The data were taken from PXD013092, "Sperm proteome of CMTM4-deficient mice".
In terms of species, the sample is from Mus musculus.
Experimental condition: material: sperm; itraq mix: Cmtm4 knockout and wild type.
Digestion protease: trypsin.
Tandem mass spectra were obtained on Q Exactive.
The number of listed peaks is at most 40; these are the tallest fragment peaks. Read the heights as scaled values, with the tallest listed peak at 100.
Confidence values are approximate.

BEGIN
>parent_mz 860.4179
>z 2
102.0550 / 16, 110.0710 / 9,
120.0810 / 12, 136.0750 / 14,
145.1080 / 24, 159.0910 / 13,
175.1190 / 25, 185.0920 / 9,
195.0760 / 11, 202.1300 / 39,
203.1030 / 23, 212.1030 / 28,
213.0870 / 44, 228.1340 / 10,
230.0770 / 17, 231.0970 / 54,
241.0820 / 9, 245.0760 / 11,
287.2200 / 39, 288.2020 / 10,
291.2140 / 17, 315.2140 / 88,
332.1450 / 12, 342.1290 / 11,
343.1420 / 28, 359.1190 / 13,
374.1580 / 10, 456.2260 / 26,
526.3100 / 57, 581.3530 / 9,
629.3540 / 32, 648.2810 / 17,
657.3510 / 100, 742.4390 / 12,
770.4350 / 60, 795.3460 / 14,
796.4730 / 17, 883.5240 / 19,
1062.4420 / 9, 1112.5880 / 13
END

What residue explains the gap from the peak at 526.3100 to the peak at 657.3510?
Observed 131.0410, residue mass 131.0405, matched to methionine (M).

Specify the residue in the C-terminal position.
T, that is, threonine.

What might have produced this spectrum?
[+144.1021]-GIPNMLLNDEETET
Assignment confidence: near certain, 99%
Not ruled out: none found

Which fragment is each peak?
[(657.3510, "b(5)"), (315.2140, "b(2)"), (770.4350, "b(6)"), (526.3100, "b(4)"), (231.0970, "y(2)-H2O"), (202.1300, "b(1)"), (287.2200, "a(2)"), (629.3540, "a(5)"), (212.1030, "internal PN"), (343.1420, "internal PNM"), (456.2260, "internal IPNM"), (145.1080, "tag ion"), (883.5240, "b(7)"), (230.0770, "internal ND"), (102.0550, "y(1)-H2O"), (359.1190, "internal NDE"), (1112.5880, "b(9)"), (742.4390, "a(6)"), (332.1450, "y(3)-H2O"), (245.0760, "internal DE"), (228.1340, "internal LN")]

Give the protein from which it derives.
Multifunctional methyltransferase subunit TRM112-like protein (Trmt112, Q9DCG9), residues 112 to 125.

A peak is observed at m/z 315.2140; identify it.
m/z 315.2140 is identified as b(2), representing the first 2 residues (GI), charge 1+.